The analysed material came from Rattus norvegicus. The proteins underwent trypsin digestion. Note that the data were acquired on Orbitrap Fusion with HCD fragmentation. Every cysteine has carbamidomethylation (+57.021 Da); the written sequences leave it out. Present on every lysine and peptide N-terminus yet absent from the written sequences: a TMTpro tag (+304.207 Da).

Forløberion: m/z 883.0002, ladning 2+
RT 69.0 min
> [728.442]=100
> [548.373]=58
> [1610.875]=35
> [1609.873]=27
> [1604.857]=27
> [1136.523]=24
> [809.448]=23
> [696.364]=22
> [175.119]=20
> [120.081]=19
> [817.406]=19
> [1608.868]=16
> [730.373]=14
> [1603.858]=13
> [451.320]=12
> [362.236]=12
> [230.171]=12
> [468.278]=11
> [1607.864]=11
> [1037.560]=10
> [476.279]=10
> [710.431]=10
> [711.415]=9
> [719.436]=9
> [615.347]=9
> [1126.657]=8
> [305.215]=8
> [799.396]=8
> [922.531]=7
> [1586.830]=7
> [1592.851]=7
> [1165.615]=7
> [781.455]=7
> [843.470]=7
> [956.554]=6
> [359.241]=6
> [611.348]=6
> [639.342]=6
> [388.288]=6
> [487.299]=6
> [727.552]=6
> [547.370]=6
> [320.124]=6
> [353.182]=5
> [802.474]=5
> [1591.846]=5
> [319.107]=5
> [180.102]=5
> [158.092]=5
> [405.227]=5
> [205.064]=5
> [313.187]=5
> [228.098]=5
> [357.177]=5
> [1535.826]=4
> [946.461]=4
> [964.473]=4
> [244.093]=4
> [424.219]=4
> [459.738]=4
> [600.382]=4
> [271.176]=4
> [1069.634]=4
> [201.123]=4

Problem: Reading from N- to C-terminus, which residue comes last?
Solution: R = arginine.

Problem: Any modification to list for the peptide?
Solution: No reportable modification.

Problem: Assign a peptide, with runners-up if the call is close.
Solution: GNYGLLDQIQALR, very high

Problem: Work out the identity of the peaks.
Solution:
158.092,y1-NH3
175.119,y1
271.176,y2-NH3
305.215,tag ion
313.187,internal IQA
357.177,internal LDQ
359.241,y3
362.236,b1
476.279,b2
487.299,y4
600.382,y5
611.348,a3
639.342,b3
696.364,b4
711.415,y6-NH3
728.442,y6
781.455,a5
809.448,b5
843.470,y7
922.531,b6
956.554,y8
1037.560,b7
1069.634,y9
1126.657,y10
1165.615,b8

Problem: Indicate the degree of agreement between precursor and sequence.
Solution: Calc. m/z 883.0000, error +0.2 ppm.

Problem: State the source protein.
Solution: Neuroligin-2 (Nlgn2, Q62888), residues 231 to 243; the same sequence is also encoded elsewhere (other genes: 1).

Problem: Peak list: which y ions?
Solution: y1, y3, y4, y5, y6, y7, y8, y9 and y10.